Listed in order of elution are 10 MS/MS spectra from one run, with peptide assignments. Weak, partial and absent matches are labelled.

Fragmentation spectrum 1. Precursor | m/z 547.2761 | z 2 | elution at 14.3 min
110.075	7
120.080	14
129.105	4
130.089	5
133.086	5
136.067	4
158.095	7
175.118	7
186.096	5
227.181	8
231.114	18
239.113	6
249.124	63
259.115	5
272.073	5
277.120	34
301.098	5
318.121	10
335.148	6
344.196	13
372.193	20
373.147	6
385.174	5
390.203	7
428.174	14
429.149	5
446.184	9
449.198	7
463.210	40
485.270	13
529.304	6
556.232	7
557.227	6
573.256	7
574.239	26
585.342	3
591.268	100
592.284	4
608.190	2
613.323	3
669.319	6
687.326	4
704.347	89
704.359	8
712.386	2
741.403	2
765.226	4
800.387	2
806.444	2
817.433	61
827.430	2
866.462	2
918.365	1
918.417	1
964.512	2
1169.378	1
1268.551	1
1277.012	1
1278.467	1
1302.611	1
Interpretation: EFLLQQC(cam)R (firm, 99%)
Theoretical neutral mass: 1092.5386 Da | Error: -0.9 ppm | Explained intensity: 74% | Neutral mass: 1092.538 Da
Peaks accounted for:
175.118 → y1
335.148 → y2
463.210 → y3
591.268 → y4
704.347 → y5
817.433 → y6
964.512 → y7
277.120 → b2
390.203 → b3
158.095 → y1-17
318.121 → y2-17
446.184 → y3-17
573.256 → y4-18
574.239 → y4-17
687.326 → y5-17
372.193 → b3-18
485.270 → b4-18
613.323 → b5-18
741.403 → b6-18
249.124 → a2
120.080 → Imm-F

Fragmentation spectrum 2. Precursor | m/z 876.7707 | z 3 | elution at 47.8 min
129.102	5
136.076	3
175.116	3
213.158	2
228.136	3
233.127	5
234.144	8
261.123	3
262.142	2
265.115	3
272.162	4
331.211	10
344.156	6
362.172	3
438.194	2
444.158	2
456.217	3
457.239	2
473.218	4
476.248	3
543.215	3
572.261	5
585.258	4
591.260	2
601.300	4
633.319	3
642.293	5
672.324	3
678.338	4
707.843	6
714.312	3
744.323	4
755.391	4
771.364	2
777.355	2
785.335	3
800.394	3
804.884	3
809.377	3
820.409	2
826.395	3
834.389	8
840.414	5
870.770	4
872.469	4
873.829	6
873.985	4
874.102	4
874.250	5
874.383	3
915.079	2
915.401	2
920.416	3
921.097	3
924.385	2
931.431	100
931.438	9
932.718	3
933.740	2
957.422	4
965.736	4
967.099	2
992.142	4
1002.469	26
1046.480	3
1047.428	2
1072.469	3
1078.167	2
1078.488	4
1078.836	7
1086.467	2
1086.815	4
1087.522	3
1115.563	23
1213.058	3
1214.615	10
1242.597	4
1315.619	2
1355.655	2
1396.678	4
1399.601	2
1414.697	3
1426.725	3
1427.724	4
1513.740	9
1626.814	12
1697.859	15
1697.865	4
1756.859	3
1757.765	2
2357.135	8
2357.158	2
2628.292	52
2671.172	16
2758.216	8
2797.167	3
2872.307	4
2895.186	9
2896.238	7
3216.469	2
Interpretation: VATPANW(kyn)KPGEC(cam)VVIAPGVSDEEAK (speculative, 35%)
Neutral mass: 2627.290 Da
Peaks accounted for:
591.260 → y5
777.355 → y7
834.389 → y8
931.438 → y9
1002.469 → y10
1115.563 → y11
1214.615 → y12
1756.859 → y17
2357.135 → y22
272.162 → b3
872.469 → b8
1315.619 → b12
1414.697 → b13
707.843 → b13(2+)
1513.740 → b14
1626.814 → b15
1697.865 → b16
129.102 → y1-18
476.248 → b9-18(2+)
1396.678 → b13-18
870.770 → precursor-18(3+)
2628.292 → precursor
444.158 → internal-PGEC(cam)
473.218 → internal-PANW(kyn)
642.293 → internal-PGEC(cam)VV

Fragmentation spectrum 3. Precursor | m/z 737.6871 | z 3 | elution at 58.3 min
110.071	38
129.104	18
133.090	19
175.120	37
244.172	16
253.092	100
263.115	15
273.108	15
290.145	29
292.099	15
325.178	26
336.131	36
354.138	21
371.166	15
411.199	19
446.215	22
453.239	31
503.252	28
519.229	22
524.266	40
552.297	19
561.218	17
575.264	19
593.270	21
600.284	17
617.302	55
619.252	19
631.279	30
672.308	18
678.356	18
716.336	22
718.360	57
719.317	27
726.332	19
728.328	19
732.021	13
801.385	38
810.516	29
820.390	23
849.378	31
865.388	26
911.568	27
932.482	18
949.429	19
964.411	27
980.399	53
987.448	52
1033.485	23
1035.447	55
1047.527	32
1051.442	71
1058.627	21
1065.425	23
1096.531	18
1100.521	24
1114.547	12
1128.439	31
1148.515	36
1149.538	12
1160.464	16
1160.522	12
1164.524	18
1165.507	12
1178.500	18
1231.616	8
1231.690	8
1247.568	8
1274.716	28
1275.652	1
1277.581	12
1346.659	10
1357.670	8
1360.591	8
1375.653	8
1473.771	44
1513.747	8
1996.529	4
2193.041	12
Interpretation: DHDKPVQQVLAEMTNGGVDR as its M+2 isotope (fair, 80%); or DHDKPVQQ(deam)VLAEMTNGGVDR as its M+1 isotope (speculative, 5%)
A deamidated peptide is hard to tell from a heavier isotope of the unmodified one.
Neutral mass: 2210.039 Da (M+2 peak)
Peaks accounted for (top candidate):
175.120 → y1
290.145 → y2
503.252 → y5
617.302 → y6
718.360 → y7
849.378 → y8
253.092 → b2
593.270 → b5
820.390 → b7
1047.527 → b9
524.266 → b9(2+)
600.284 → y6-17
575.264 → b5-18
110.071 → Imm-H

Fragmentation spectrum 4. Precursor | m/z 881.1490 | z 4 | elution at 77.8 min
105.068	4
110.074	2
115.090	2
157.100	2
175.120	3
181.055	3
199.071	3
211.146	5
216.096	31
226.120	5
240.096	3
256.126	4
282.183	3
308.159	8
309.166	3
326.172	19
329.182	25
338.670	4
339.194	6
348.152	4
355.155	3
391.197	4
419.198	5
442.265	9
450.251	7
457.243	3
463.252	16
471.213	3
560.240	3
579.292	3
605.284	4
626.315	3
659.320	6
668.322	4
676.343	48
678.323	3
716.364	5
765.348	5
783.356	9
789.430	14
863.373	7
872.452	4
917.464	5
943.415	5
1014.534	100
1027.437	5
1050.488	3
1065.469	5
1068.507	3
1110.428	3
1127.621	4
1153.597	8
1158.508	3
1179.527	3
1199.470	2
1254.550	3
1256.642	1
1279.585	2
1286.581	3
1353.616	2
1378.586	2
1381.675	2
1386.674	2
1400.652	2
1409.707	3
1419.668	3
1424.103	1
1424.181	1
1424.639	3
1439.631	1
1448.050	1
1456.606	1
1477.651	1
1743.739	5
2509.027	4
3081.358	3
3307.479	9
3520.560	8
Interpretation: SQMFQQSSC(cam)HVLQ(deam)QQC(cam)C(cam)QQLPQIPEQFR (speculative, 15%); or SQMFQ(deam)QSSC(cam)HVLQQQC(cam)C(cam)QQLPQIPEQFR (speculative, 15%); or SQMFQQ(deam)SSC(cam)HVLQQQC(cam)C(cam)QQLPQIPEQFR (speculative, 15%); or SQMFQQSSC(cam)HVLQQ(deam)QC(cam)C(cam)QQLPQIPEQFR (speculative, 10%)
Neutral mass: 3520.567 Da
Peaks accounted for (top candidate):
175.120 → y1
450.251 → y3
579.292 → y4
676.343 → y5
338.670 → y5(2+)
789.430 → y6
1014.534 → y8
1127.621 → y9
216.096 → b2
1254.550 → b20(2+)
659.320 → y5-17
199.071 → b2-17
211.146 → internal-LP
226.120 → internal-PQ
110.074 → Imm-H

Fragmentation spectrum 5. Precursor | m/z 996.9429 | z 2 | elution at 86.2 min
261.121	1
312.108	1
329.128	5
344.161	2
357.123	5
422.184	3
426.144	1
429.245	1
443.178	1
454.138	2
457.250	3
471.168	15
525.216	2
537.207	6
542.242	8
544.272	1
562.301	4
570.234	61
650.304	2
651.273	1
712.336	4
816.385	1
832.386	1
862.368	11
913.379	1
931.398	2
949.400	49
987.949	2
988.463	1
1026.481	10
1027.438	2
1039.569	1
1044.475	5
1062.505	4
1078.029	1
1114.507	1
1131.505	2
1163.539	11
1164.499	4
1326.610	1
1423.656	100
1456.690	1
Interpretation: C(cam)N(-nh3)VNVPYTISPDIDC(cam)SR (tentative, 60%); or C(cam)NVN(-nh3)VPYTISPDIDC(cam)SR (speculative, 10%)
The fragments leave the site open.
Neutral mass: 1991.871 Da
Peaks accounted for (top candidate):
422.184 → y3
537.207 → y4
650.304 → y5
862.368 → y7
949.400 → y8
1062.505 → y9
1163.539 → y10
1326.610 → y11
1423.656 → y12
712.336 → y12(2+)
357.123 → b3
471.168 → b4
570.234 → b5
931.398 → b8
1044.475 → b9
1131.505 → b10
1456.690 → b13
454.138 → b4-17
913.379 → b8-18
1026.481 → b9-18
1027.438 → b9-17
1114.507 → b10-17
329.128 → a3
542.242 → a5
987.949 → precursor-18(2+)

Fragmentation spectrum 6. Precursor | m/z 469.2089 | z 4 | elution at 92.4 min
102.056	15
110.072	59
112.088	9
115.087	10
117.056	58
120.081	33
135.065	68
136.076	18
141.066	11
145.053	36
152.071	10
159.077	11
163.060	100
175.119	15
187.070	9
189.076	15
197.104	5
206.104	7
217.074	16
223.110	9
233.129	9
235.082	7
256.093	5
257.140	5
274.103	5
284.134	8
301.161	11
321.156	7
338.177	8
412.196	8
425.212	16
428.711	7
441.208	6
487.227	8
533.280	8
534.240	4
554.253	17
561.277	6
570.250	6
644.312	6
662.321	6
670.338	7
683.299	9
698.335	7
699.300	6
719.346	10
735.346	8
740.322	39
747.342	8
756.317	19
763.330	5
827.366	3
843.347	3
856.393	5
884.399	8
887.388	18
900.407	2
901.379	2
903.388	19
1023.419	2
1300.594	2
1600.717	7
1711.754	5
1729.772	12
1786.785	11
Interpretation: SGESGRPYH(ox)FGEESYR (tentative, 55%); or SGESGRP(ox)YHFGEESYR (speculative, 15%)
The fragments leave the site open.
Neutral mass: 1872.806 Da
Peaks accounted for (top candidate):
175.119 → y1
338.177 → y2
425.212 → y3
554.253 → y4
683.299 → y5
740.322 → y6
887.388 → y7
1600.717 → y13
534.240 → y13(3+)
1729.772 → y14
1786.785 → y15
274.103 → b3
321.156 → y2-17
1023.419 → y8-17
1711.754 → y14-18
856.393 → y14-18(2+)
256.093 → b3-18
301.161 → internal-SGR
102.056 → Imm-E
110.072 → Imm-H
112.088 → Imm-R-17
120.081 → Imm-F
136.076 → Imm-Y

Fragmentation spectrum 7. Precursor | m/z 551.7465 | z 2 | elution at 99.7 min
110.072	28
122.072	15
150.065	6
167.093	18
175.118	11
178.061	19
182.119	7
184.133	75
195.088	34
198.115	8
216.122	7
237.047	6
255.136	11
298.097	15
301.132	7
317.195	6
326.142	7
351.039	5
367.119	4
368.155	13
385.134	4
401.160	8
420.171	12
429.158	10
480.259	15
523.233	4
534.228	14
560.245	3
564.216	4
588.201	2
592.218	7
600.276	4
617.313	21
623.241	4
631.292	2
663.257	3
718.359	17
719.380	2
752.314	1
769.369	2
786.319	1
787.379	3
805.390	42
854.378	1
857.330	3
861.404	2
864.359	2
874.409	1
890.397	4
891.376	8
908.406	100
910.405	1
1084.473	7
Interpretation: GHCSTHYAAR (firm, 99%)
Theoretical neutral mass: 1101.4774 Da | Error: +0.9 ppm | Explained intensity: 59% | Neutral mass: 1101.478 Da
Peaks accounted for:
175.118 → y1
317.195 → y3
480.259 → y4
617.313 → y5
718.359 → y6
805.390 → y7
908.406 → y8
523.233 → y9(2+)
195.088 → b2
298.097 → b3
385.134 → b4
623.241 → b6
857.330 → b8
787.379 → y7-18
890.397 → y8-18
891.376 → y8-17
367.119 → b4-18
420.171 → b8-18(2+)
167.093 → a2
429.158 → internal-HCST
110.072 → Imm-H

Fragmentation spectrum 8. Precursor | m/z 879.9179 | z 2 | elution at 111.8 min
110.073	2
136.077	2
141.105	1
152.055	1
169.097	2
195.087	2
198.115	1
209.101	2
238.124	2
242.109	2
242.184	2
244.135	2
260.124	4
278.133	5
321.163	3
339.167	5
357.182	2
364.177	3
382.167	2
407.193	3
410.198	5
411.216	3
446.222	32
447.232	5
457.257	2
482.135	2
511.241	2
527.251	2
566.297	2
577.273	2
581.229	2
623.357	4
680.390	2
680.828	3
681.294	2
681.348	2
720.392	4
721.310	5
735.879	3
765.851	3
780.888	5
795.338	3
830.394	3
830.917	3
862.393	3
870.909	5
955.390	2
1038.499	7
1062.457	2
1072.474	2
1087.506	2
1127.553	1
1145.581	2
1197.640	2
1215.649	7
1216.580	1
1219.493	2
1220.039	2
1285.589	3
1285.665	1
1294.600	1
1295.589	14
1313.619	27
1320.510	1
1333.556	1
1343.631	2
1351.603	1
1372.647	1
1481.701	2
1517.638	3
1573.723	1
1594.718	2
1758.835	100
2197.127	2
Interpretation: KLPSQS(ph)PPPDSVPASTA (fair, 80%); or KLPS(ph)QSPPPDSVPASTA (speculative, 5%)
The fragments leave the site open.
Neutral mass: 1757.821 Da
Peaks accounted for (top candidate):
278.133 → y3
446.222 → y5
1038.499 → y11
1333.556 → y13
1517.638 → y15
242.184 → b2
1313.619 → b12
1481.701 → b14
260.124 → y3-18
720.392 → b7-98
1295.589 → b12-18
735.879 → b15-98(2+)
830.917 → precursor-98(2+)
870.909 → precursor-18(2+)
407.193 → internal-PPPD

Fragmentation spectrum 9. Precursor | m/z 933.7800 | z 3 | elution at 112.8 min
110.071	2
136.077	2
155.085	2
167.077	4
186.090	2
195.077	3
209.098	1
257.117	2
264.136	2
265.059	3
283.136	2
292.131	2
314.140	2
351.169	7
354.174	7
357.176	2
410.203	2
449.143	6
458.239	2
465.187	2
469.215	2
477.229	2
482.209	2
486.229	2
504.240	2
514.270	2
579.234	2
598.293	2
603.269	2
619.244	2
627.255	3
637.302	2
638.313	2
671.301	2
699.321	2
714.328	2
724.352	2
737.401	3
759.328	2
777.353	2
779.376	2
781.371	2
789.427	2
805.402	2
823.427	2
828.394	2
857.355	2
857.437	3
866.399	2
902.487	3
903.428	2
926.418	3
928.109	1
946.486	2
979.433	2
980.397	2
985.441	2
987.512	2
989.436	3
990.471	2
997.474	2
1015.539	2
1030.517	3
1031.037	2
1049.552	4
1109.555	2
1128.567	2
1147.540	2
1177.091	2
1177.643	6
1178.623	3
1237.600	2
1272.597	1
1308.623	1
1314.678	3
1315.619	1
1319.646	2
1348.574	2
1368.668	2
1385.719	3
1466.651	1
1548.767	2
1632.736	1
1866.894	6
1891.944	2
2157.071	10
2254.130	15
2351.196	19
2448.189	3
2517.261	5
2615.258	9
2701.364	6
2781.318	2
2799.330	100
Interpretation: PS(ph)PSPPPPASGAQYAHQFLNTALSQR (fair, 80%); or PSPS(ph)PPPPASGAQYAHQFLNTALSQR (speculative, 10%)
The fragments leave the site open.
Neutral mass: 2798.318 Da
Peaks accounted for (top candidate):
789.427 → y7
1177.643 → y10
1314.678 → y11
1385.719 → y12
1548.767 → y13
1891.944 → y17
946.486 → y17(2+)
1030.517 → y19(2+)
2157.071 → y20
2254.130 → y21
2351.196 → y22
265.059 → b2
449.143 → b4
2517.261 → y24-18
264.136 → b3-98
351.169 → b4-98
928.109 → precursor-17(3+)
2799.330 → precursor
410.203 → internal-PPASG
110.071 → Imm-H
136.077 → Imm-Y

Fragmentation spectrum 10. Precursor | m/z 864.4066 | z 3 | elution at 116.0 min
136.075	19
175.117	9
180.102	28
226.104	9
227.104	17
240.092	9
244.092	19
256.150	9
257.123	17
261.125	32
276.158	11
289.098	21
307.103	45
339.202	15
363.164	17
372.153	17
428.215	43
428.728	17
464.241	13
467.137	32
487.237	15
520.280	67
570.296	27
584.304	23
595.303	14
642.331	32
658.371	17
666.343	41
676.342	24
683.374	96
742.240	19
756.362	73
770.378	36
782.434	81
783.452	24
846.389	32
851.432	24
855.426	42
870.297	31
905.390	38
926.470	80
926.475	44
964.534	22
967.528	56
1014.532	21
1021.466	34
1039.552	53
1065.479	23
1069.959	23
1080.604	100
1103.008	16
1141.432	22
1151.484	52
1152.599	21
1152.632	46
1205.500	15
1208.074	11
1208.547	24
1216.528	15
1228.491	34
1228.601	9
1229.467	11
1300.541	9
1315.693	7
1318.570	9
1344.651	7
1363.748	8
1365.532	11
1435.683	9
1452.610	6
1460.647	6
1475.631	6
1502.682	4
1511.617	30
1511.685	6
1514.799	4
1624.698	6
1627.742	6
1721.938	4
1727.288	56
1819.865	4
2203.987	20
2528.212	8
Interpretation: VVDQQLVGQLPWSTGLQM(ox)QC(cam)C(cam)Q (firm, 99%)
Theoretical neutral mass: 2590.1978 Da | Error: +0.1 ppm | Explained intensity: 33% | Neutral mass: 2590.198 Da | Termini: one end was not made by the enzyme
Peaks accounted for:
307.103 → y2
467.137 → y3
742.240 → y5
870.297 → y6
1141.432 → y9
1228.491 → y10
1511.617 → y12
1624.698 → y13
570.296 → b5
683.374 → b6
782.434 → b7
967.528 → b9
1080.604 → b10
1363.748 → b12
1721.938 → b16
289.098 → y2-18
666.343 → b6-17
372.153 → internal-DQQ
642.331 → internal-PWSTGL

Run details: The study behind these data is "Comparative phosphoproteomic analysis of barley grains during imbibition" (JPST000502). Embryos from imbibed half-grains were extracted in 8 M urea, digested with Lys-C and trypsin, and SDB-XC desalted. Phosphopeptides were enriched by HAMMOC titania tips and analysed by LC-MS/MS on a TripleTOF 5600. Conditions of this sample: organism: Hordeum vulgare; strain: Golden Promise; material: embryo; extract: phosphopeptide enrichment (HAMMOC, titania). Enzymatic digestion was performed using trypsin. Spectrometer: TripleTOF 5600.